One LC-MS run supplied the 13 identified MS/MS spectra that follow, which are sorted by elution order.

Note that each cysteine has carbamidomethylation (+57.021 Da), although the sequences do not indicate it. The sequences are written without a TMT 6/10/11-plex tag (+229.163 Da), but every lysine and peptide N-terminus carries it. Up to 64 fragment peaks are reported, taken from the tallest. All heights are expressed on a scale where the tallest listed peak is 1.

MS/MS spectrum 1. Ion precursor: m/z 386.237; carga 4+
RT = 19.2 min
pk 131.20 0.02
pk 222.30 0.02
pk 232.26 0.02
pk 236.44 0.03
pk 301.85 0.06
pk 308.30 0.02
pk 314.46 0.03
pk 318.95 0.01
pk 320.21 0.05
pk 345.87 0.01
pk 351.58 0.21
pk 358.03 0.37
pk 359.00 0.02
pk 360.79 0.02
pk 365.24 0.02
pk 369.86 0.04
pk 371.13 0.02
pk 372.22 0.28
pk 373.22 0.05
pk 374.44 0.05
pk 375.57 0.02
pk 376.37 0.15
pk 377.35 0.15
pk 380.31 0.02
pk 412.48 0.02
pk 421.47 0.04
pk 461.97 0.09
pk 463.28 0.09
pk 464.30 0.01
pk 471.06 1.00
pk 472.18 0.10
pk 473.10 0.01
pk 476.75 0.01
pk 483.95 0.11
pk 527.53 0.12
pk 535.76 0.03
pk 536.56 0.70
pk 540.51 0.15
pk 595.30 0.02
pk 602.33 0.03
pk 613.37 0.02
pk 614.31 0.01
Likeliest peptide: AAVMVHQLSK (prob. 99%)
Marked peaks: y1 (376.37), y2 (463.28), y2^2 (232.26), y5^2 (421.47), y6^2 (471.06), y7^2 (536.56), y7^3 (358.03), b2 (372.22), b4 (602.33), b5^2 (351.58), b7^2 (483.95), b8^2 (540.51), y6-18^2 (461.97), y7-18^2 (527.53), b2 M+1 (373.22), y2 M+1 (464.30)

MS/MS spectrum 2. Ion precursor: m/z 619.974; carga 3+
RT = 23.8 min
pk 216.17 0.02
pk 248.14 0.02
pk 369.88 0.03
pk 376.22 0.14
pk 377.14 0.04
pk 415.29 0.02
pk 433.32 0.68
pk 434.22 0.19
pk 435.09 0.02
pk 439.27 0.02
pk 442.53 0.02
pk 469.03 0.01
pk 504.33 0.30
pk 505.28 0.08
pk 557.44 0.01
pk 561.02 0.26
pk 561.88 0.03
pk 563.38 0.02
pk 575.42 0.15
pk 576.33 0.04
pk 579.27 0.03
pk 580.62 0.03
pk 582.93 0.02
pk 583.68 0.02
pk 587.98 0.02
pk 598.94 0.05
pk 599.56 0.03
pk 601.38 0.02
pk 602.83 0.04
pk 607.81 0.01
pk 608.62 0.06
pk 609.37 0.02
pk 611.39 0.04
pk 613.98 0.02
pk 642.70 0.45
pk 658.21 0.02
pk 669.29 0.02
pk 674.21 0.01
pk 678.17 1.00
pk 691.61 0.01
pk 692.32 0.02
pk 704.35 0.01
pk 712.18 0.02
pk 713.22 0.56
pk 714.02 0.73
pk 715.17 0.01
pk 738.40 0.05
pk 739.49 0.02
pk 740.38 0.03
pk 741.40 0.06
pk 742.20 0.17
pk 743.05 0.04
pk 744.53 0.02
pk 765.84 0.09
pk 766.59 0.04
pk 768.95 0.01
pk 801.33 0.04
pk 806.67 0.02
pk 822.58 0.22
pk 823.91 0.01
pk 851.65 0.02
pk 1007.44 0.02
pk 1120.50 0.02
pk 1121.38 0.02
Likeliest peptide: CCCPEALYAAGK (prob. 99%)
Marked peaks: y1 (376.22), y2 (433.32), y3 (504.33), y4 (575.42), y5 (738.40), y5^2 (369.88), y6 (851.65), b6 (1007.44), b7 (1120.50), b7^2 (561.02), b8^2 (642.70), b9^2 (678.17), b10^2 (713.22), b11^2 (742.20), y2-18 (415.29), y1 M+1 (377.14), y2 M+1 (434.22), y3 M+1 (505.28), y4 M+1 (576.33), y5 M+1 (739.49), b7 M+1 (1121.38)

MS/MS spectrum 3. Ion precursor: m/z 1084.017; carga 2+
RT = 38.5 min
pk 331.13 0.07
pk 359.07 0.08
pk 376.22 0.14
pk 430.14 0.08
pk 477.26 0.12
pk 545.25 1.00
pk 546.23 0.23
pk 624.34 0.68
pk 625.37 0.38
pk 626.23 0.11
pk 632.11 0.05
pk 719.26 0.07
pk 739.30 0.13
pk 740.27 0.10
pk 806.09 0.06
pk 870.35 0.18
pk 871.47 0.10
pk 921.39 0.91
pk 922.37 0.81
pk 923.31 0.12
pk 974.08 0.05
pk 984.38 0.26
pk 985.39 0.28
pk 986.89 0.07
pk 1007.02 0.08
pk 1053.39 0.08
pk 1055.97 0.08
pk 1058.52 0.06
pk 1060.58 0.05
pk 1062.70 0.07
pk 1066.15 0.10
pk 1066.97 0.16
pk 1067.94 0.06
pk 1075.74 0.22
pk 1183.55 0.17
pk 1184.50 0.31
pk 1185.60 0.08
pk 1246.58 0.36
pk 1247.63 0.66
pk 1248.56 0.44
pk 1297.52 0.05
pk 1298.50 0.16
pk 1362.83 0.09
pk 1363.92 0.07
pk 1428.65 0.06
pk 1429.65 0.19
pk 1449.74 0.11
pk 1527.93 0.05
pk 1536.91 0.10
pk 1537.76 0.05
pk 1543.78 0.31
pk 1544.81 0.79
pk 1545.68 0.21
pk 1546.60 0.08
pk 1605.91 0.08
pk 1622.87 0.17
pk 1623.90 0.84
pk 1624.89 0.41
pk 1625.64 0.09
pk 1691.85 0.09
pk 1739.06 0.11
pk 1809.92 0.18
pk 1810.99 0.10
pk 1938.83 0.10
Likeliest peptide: EADSSSDYVNMDFTK (prob. 99%)
Marked peaks: y1 (376.22), y2 (477.26), y3 (624.34), y4 (739.30), y5 (870.35), y6 (984.38), y8 (1246.58), y12 (1622.87), b1 (359.07), b2 (430.14), b3 (545.25), b5 (719.26), b7 (921.39), b9 (1183.55), b10 (1297.52), b11 (1428.65), b12 (1543.78), a1 (331.13), parent-17^2 (1075.74), b3 M+1 (546.23), y5 M+1 (871.47)

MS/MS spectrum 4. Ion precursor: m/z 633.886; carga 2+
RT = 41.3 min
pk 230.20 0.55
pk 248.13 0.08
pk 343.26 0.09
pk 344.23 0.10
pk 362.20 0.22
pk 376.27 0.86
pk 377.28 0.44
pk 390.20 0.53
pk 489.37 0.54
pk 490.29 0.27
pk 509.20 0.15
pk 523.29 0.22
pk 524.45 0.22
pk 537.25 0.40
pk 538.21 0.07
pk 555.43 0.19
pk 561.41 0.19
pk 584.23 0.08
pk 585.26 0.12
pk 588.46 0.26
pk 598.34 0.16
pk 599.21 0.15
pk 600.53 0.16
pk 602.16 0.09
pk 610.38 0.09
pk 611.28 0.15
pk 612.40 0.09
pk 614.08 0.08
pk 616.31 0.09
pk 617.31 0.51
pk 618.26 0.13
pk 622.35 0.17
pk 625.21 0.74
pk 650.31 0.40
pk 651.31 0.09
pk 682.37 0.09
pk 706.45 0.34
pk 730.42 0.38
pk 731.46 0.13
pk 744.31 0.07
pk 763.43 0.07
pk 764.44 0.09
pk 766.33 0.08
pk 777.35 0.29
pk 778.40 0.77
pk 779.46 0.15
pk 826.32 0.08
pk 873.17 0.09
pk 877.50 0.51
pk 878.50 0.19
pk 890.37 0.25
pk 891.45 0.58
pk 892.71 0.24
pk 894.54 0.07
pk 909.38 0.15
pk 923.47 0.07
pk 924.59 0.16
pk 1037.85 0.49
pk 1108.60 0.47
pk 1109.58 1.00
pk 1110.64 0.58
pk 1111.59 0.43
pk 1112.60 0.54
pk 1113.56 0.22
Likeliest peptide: FLAGCLK (prob. 98%)
Marked peaks: y1 (376.27), y2 (489.37), y4 (706.45), y5 (777.35), b2 (490.29), b3 (561.41), b5 (778.40), b6 (891.45), parent-18^2 (625.21), b5 M+1 (779.46)

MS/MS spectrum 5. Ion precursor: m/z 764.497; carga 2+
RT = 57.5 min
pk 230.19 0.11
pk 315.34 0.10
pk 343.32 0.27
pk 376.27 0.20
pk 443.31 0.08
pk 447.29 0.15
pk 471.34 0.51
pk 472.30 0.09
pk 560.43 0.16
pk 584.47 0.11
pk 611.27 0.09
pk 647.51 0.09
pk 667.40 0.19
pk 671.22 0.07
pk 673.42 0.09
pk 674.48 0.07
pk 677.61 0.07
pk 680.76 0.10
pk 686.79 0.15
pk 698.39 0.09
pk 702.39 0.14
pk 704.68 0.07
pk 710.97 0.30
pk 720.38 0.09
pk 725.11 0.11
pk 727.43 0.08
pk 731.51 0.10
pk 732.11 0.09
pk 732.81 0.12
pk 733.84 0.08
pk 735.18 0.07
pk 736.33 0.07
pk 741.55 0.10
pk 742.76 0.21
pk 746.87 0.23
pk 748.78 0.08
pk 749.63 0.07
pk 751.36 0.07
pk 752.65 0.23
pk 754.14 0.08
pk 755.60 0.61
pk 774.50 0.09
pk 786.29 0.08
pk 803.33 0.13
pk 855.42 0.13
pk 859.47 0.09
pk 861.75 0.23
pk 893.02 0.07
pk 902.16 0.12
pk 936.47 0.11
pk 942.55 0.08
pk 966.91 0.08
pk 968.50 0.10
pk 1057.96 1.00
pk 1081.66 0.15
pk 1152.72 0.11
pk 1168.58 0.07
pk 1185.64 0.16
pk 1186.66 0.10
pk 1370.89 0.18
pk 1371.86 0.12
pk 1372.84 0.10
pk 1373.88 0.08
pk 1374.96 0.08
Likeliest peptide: LQPVSTILAK (prob. 99%)
Marked peaks: y1 (376.27), y2 (447.29), y3 (560.43), y4 (673.42), y5 (774.50), y9 (1185.64), b1 (343.32), b2 (471.34), b4 (667.40), b6 (855.42), b7 (968.50), b8 (1081.66), b9 (1152.72), y7-18 (942.55), y9-17 (1168.58), y9-18^2 (584.47), a1 (315.34), a2 (443.31), parent-18^2 (755.60), b2 M+1 (472.30), y9 M+1 (1186.66)

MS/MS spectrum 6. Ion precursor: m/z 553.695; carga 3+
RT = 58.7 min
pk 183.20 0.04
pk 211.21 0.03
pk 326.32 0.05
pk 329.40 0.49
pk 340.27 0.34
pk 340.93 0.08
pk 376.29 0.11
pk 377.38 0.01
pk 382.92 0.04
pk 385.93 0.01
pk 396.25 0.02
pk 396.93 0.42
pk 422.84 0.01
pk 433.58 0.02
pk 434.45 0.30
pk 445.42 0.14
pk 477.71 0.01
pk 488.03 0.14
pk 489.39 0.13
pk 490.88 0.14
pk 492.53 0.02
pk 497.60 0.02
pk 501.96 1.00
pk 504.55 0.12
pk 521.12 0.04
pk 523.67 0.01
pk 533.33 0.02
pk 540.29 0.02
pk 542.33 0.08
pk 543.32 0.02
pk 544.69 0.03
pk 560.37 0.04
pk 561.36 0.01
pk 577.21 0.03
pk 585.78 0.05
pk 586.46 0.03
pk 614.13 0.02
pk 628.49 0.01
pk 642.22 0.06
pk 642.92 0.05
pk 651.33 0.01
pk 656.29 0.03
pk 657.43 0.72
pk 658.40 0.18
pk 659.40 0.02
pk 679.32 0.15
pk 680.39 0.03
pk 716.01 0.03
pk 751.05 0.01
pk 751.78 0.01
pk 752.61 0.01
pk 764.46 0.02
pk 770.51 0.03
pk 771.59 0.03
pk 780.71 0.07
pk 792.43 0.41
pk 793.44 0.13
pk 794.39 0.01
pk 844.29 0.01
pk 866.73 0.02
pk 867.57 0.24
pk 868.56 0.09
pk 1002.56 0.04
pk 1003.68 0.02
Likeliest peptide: QLAHLPLPALK (prob. 99%)
Marked peaks: y1 (376.29), y2 (489.39), y3 (560.37), y4 (657.43), y4^2 (329.40), y5 (770.51), y6 (867.57), y6^2 (434.45), y7^2 (490.88), b4 (679.32), b4^2 (340.27), b5 (792.43), b5^2 (396.93), b6^2 (445.42), b7 (1002.56), b7^2 (501.96), y1 M+1 (377.38), y3 M+1 (561.36), y4 M+1 (658.40), b4 M+1 (680.39), b5 M+1 (793.44), y6 M+1 (868.56), b7 M+1 (1003.68)

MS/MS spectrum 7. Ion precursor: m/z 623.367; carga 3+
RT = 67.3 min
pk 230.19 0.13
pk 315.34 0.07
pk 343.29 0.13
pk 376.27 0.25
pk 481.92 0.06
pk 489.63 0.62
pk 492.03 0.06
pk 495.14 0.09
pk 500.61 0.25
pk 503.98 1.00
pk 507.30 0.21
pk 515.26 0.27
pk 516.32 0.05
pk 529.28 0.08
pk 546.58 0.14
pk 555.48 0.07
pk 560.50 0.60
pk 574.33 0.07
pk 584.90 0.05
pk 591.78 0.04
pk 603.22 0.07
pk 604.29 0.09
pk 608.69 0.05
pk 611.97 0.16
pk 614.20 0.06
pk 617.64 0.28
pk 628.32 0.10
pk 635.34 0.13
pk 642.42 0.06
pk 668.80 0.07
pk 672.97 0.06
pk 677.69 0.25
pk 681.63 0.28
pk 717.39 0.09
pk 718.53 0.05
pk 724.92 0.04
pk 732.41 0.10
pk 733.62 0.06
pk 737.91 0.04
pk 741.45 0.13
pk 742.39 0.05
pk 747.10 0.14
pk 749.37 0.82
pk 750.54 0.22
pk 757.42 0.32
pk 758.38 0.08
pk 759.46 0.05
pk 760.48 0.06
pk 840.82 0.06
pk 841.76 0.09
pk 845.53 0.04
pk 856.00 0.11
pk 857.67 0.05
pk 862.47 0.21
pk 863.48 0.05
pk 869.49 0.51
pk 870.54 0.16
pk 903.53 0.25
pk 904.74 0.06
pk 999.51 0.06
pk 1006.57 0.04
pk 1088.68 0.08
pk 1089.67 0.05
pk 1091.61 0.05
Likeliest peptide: VADLLQHINQMK (prob. 99%)
Marked peaks: y1 (376.27), y2 (507.30), y3 (635.34), y4 (749.37), y5 (862.47), y6 (999.51), y6^2 (500.61), y9^2 (677.69), b3 (515.26), b4 (628.32), b5 (741.45), b6 (869.49), b7 (1006.57), b7^2 (503.98), b8^2 (560.50), b10^2 (681.63), b11^2 (747.10), y4-17 (732.41), y5-17 (845.53), b11-18^2 (737.91), b3 M+1 (516.32), b5 M+1 (742.39), y4 M+1 (750.54), y5 M+1 (863.48), b6 M+1 (870.54)

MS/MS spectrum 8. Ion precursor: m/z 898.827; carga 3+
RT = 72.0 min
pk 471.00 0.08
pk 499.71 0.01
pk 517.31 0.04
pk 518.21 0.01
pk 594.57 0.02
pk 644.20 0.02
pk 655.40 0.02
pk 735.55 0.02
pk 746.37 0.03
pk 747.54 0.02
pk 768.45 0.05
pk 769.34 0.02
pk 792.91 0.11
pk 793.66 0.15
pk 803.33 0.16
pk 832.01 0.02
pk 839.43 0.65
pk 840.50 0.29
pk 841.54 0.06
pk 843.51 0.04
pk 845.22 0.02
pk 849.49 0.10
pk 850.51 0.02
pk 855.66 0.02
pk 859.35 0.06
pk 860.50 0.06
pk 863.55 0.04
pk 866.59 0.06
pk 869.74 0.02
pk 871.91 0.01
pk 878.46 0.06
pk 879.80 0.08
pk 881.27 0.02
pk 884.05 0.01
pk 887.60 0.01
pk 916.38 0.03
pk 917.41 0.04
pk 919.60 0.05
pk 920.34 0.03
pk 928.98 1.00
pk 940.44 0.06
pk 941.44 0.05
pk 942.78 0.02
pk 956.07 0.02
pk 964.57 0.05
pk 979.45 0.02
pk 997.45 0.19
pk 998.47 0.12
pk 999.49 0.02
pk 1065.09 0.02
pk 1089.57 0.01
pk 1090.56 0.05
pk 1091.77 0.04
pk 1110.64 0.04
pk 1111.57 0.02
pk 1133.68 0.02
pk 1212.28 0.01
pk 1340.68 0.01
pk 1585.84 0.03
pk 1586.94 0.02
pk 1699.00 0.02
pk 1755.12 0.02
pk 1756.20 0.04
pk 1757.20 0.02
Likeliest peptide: QPSLLAPPGPPNWLGPPTQSGTPR (prob. 90%)
Marked peaks: y5 (517.31), y7 (746.37), y8 (843.51), y9 (940.44), y9^2 (471.00), y10 (997.45), y11 (1110.64), y15^2 (803.33), y17^2 (879.80), b5 (768.45), b6 (839.43), b9 (1090.56), b13^2 (792.91), b14^2 (849.49), b15^2 (878.46), b16-18^2 (917.41), y5 M+1 (518.21), b5 M+1 (769.34), b6 M+1 (840.50), y10 M+1 (998.47)

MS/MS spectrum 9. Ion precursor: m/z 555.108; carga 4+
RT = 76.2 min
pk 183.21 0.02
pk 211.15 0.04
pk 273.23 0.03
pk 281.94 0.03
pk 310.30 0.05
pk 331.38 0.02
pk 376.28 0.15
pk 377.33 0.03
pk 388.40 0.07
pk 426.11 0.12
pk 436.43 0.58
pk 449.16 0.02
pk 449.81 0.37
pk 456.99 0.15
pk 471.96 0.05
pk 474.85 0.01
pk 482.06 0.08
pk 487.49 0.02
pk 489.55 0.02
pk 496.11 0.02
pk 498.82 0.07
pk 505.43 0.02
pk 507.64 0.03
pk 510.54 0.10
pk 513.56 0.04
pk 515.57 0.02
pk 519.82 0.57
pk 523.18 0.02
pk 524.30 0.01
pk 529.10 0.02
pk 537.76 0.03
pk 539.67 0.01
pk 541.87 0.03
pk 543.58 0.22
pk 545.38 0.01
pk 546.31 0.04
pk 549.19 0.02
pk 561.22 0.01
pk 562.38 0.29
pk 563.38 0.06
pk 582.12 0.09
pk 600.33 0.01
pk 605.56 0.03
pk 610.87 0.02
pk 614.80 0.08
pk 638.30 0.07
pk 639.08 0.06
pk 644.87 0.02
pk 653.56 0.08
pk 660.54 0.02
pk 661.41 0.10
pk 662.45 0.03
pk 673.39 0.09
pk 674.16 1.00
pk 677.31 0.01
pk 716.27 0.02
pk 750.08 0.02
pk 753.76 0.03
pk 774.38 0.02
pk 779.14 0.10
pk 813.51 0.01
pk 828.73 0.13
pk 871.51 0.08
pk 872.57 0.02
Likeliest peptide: KPLDLHLAPLVWK (prob. 99%)
Marked peaks: y1 (376.28), y2 (562.38), y3 (661.41), y5 (871.51), y6^2 (471.96), y9^2 (653.56), b4^2 (456.99), b6^2 (582.12), b7^3 (426.11), b8^2 (674.16), b8^3 (449.81), b10^2 (779.14), b10^3 (519.82), b11^2 (828.73), b12^3 (614.80), y5^2 or y9^3 (436.43), y1 M+1 (377.33), y2 M+1 (563.38), y3 M+1 (662.45), y5 M+1 (872.57)

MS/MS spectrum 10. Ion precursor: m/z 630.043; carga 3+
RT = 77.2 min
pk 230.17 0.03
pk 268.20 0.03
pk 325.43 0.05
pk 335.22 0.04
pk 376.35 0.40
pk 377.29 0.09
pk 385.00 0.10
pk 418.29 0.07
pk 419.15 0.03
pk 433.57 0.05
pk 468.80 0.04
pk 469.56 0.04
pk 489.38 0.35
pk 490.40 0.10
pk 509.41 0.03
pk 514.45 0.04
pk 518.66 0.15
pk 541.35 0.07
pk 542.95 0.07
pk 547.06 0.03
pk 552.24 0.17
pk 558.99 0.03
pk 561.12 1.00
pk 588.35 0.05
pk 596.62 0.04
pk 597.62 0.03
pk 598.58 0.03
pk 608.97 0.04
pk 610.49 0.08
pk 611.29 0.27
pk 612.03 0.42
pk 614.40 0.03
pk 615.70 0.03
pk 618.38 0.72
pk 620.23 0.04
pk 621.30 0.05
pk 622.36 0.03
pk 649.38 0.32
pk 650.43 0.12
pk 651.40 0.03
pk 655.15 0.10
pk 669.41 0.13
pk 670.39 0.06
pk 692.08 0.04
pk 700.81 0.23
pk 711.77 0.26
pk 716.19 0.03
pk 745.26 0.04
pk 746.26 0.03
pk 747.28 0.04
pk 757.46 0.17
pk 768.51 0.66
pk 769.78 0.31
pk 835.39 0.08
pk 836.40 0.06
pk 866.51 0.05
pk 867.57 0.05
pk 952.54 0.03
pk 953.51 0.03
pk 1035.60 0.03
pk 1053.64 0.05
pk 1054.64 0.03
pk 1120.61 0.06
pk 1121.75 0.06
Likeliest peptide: IVVQVPSTWCLK (prob. 99%)
Marked peaks: y1 (376.35), y2 (489.38), y3 (649.38), y4 (835.39), y7 (1120.61), y7^2 (561.12), y8^2 (610.49), b3 (541.35), b4 (669.41), b5 (768.51), b5^2 (385.00), b7 (952.54), b8 (1053.64), b10^2 (700.81), b8-18 (1035.60), b9-18^2 (611.29), y7-17^2 or y7-18^2 (552.24), y1 M+1 (377.29), y2 M+1 (490.40), y3 M+1 (650.43), b4 M+1 (670.39), b8 M+1 (1054.64)

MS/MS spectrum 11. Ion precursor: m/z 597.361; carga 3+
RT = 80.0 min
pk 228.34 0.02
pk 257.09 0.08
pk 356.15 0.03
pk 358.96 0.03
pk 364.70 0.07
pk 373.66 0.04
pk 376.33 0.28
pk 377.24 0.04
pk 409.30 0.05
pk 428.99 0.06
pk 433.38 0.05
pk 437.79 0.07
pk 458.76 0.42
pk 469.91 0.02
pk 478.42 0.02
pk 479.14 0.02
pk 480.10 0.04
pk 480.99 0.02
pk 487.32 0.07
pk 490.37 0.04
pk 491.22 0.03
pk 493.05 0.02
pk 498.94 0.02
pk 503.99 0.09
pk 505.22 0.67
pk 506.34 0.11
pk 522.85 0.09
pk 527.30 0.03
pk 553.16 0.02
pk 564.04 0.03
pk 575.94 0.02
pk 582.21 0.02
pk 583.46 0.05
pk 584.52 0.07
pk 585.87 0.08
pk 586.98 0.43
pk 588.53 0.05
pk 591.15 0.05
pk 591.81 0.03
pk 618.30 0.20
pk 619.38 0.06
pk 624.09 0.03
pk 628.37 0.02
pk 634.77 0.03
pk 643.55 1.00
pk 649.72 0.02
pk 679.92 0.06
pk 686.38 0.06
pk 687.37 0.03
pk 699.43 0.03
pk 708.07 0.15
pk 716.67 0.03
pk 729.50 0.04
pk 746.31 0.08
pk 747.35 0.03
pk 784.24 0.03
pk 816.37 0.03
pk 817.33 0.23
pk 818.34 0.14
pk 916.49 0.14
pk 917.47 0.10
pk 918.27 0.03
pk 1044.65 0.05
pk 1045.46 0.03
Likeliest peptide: FIPVMVQQLEK (prob. 99%)
Marked peaks: y1 (376.33), y2 (505.22), y3 (618.30), y4 (746.31), y4^2 (373.66), y5^2 (437.79), b2 (490.37), b4 (686.38), b5 (817.33), b5^2 (409.30), b6 (916.49), b6^2 (458.76), b7 (1044.65), b7^2 (522.85), b8^2 (586.98), b9^2 (643.55), b10^2 (708.07), y2 M+1 (506.34), y3 M+1 (619.38), b4 M+1 (687.37), y4 M+1 (747.35), b5 M+1 (818.34), b6 M+1 (917.47), b7 M+1 (1045.46)

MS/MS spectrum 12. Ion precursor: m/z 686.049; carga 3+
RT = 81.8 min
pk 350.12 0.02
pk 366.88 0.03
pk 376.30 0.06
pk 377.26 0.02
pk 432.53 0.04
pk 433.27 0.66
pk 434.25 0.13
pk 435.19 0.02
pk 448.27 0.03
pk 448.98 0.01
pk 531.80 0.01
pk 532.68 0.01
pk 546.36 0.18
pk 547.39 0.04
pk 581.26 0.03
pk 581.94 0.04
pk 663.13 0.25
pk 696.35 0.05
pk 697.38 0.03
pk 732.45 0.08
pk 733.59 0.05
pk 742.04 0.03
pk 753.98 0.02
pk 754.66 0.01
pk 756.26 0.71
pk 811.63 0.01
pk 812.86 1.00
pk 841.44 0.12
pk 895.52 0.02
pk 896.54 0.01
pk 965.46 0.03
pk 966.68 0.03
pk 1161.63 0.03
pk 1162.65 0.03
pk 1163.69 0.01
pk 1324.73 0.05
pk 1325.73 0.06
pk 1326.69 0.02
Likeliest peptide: FVGYPGDPVYWLGK (prob. 99%)
Marked peaks: y1 (376.30), y2 (433.27), y3 (546.36), y4 (732.45), y4^2 (366.88), y5 (895.52), b4 (696.35), b7 (965.46), b9 (1161.63), b9^2 (581.26), b10 (1324.73), b10^2 (663.13), b11^2 (756.26), b12^2 (812.86), y2 M+1 (434.25), y3 M+1 (547.39), b4 M+1 (697.38), y4 M+1 (733.59), y5 M+1 (896.54), b9 M+1 (1162.65)

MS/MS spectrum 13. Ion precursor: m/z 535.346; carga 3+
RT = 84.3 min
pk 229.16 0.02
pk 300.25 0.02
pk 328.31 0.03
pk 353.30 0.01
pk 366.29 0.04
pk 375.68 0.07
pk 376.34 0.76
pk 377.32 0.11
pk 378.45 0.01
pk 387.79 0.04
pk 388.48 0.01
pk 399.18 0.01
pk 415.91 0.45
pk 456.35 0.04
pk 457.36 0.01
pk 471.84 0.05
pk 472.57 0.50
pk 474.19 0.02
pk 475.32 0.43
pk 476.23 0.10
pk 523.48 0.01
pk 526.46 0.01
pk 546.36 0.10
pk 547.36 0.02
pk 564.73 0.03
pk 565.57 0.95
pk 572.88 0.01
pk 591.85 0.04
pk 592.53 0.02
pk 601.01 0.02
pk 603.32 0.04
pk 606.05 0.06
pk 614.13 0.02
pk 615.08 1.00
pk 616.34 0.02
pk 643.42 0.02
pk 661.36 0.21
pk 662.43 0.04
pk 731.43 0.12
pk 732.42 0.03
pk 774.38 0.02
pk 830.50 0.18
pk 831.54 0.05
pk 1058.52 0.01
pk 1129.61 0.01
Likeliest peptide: LIFQVLDAVK (prob. 99%)
Marked peaks: y1 (376.34), y2 (475.32), y3 (546.36), y4 (661.36), y5^2 (387.79), b2 (456.35), b3 (603.32), b4 (731.43), b4^2 (366.29), b5 (830.50), b5^2 (415.91), b6^2 (472.57), b8 (1129.61), b8^2 (565.57), b9^2 (615.08), b9-18^2 (606.05), y1 M+1 (377.32), y2 M+1 (476.23), y3 M+1 (547.36), y4 M+1 (662.43), b4 M+1 (732.42), b5 M+1 (831.54)

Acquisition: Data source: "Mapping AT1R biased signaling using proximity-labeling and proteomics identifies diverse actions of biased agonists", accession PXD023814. Sample source (organism): Homo sapiens. enzyme=trypsin. Fragmentation was done with CID. Low-resolution MS/MS; allow 0.5 m/z on fragment masses.